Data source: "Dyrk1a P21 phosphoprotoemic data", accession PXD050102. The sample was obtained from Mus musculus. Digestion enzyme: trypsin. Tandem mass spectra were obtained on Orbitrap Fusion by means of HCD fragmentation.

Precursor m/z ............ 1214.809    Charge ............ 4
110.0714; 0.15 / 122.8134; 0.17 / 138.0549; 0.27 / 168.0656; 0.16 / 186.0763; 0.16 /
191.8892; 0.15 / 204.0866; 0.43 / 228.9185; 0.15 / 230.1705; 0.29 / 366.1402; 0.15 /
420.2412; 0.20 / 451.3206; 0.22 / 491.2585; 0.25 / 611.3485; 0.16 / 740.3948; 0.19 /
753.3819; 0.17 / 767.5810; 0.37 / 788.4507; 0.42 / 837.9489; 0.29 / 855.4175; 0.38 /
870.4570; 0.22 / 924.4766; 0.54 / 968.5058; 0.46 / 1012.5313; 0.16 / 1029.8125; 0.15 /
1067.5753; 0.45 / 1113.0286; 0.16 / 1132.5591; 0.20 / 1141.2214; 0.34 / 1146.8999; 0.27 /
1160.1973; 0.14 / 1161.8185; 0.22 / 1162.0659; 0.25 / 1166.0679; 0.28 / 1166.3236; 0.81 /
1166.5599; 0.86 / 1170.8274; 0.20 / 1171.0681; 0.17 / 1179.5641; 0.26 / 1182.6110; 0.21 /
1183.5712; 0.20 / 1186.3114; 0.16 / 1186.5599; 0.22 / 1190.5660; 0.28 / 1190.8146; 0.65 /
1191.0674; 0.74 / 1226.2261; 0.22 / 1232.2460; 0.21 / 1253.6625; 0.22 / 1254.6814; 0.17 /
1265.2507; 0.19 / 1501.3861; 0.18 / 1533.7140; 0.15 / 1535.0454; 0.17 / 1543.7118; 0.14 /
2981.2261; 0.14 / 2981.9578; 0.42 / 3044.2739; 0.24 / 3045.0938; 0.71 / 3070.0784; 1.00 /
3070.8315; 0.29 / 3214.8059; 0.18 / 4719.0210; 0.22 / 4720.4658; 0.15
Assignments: 451.3206 y1 +K[TMTpro]; 611.3485 y2 +C[Carbamidomethyl]; 740.3948 y3 +E; 855.4175 y4 +D; 968.5058 y5 +I; 1067.5753 y6 +V; 1253.6625 y8 +SV; 3044.2739 y22; 1012.5313 b6; 837.9489 b9(2+) +DK[TMTpro]N[Deamidated]; 1132.5591 b13(2+); 110.0714 Imm-H
Top hit: [TMTpro]-TQSIYDDK[TMTpro]N[Deamidated]HRES[Phospho]NSNQC[Carbamidomethyl]VY[Phospho]AAHNSVVIDEC[Carbamidomethyl]K[TMTpro] via the M+1 peak
ID confidence: 0.30
Alternative assignments: [TMTpro]-T[Phospho]QS[Phospho]IYDDK[TMTpro]NHRESNSNQC[Carbamidomethyl]VYAAHNSVVIDEC[Carbamidomethyl]K[TMTpro] via the M+2 peak (0.10); [TMTpro]-T[Phospho]QSIY[Phospho]DDK[TMTpro]NHRESNSNQC[Carbamidomethyl]VYAAHNSVVIDEC[Carbamidomethyl]K[TMTpro] via the M+2 peak (0.05); [TMTpro]-TQSIYDDK[TMTpro]NHRES[Phospho]NSNQC[Carbamidomethyl]VY[Phospho]AAHN[Deamidated]SVVIDEC[Carbamidomethyl]K[TMTpro] via the M+1 peak (0.05)
Neutral mass: 4855.207 Da (M+1 peak)